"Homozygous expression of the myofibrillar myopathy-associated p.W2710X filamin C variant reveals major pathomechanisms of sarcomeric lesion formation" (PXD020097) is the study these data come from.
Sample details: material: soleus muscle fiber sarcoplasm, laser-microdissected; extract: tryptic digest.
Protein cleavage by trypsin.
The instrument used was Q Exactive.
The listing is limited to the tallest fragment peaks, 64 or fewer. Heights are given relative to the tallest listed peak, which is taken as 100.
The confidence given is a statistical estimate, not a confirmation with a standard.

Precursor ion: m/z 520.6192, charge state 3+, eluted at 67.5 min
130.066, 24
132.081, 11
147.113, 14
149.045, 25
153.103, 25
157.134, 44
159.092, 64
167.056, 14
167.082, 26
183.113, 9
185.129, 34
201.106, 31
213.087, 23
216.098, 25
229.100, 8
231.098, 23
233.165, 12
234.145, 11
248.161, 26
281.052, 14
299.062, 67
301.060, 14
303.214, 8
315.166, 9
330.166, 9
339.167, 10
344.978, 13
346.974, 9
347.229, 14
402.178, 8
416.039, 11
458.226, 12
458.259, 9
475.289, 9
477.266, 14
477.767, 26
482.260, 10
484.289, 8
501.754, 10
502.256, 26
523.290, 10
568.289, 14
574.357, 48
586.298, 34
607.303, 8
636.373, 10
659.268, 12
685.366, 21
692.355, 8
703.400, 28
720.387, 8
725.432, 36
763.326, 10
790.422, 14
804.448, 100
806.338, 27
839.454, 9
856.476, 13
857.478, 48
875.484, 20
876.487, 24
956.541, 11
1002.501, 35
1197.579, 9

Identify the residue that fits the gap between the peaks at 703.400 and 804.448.
Between the peaks lies a gap of 101.048, matching threonine (T), for which the residue mass is 101.048.

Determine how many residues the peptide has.
It contains 14 residues.

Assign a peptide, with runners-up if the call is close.
LAWTNVATEVQVTK
Confidence: high, 99%
Other possibilities: none

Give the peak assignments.
147.11: y1
248.16: y2
347.23: y3
475.29: y4
574.36: y5
703.40: y6
804.45: y7
875.48: y8
185.13: b2
586.30: b5
685.37: b6
458.26: y4-17
857.48: y8-18
956.54: y9-18
568.29: b5-18
157.13: a2
213.09: TE-18 internal
216.10: TN internal
231.10: TE internal
315.17: TNV internal
330.17: TEV internal
402.18: WTN internal
458.23: TEVQ internal
159.09: immonium W

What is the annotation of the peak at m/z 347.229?
The signal at m/z 347.229 corresponds to y3, namely the last 3 residues (VTK), charge 1+.

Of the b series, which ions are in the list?
b2, b5 and b6.

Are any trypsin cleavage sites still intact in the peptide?
Count: 0.